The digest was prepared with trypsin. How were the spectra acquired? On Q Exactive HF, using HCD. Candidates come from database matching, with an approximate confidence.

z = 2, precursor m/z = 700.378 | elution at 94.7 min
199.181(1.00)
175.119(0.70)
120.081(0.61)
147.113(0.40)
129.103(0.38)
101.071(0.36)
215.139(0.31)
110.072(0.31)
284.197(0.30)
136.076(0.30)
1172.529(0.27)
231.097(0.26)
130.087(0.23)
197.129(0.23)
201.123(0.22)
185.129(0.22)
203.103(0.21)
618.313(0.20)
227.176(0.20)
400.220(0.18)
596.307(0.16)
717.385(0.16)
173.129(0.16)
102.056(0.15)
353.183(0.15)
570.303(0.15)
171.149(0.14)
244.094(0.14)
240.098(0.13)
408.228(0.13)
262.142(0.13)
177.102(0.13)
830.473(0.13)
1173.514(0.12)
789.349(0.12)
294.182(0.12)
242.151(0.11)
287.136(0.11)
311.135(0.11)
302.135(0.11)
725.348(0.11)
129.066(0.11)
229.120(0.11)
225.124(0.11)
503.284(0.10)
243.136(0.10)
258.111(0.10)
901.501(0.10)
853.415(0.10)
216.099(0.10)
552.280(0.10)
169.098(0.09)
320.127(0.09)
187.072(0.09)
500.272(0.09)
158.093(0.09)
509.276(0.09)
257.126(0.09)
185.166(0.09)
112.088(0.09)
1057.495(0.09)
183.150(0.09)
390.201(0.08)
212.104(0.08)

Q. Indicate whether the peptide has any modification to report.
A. The answer is no.

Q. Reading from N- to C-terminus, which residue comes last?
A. K (lysine).

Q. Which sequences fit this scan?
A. EIQQALVDIQDK (confidence 0.99)

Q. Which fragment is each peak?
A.
y1 147.113
y1-H2O 129.103
imm Q 101.071
a2 215.139
ALV internal 284.197
y1-NH3 130.087
y5 618.313
y6 717.385
a1 102.056
b3-H2O 353.183
y10-H2O^2+ 570.303
y2 262.142
y7 830.473
b2-H2O 225.124
y4 503.284
b2 243.136
y8 901.501
b5-H2O 552.280
y3 390.201

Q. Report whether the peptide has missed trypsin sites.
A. No missed cleavages.

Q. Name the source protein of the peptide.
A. Ufm1-specific protease (odr-8, Q94218, Caenorhabditis elegans), residues 448 to 459.

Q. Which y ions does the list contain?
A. y1, y2, y3, y4, y5, y6, y7 and y8.

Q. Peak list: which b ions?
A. b2.